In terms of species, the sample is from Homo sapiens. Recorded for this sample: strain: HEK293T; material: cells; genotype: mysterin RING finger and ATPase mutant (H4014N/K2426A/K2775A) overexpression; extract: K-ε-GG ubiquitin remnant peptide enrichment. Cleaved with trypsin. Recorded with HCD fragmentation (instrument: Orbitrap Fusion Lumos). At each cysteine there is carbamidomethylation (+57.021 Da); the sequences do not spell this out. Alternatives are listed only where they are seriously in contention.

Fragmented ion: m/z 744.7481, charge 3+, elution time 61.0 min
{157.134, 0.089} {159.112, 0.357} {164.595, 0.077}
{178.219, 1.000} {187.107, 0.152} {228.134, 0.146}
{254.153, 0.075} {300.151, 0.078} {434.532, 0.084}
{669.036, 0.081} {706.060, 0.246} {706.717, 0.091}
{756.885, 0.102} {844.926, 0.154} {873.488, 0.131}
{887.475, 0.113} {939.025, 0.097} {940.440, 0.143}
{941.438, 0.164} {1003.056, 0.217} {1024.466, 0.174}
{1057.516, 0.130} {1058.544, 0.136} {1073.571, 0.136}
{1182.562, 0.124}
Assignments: {"y16++": 1003.06, "b2+": 228.13, "y14++": 873.49, "y8+": 887.48, "y15++": 939.03, "y16+++": 669.04}
Peptide: VQQMHRPK(+114.04)LIGEELAQLK
Match probability: 0.55
Measured neutral mass: 2231.222 Da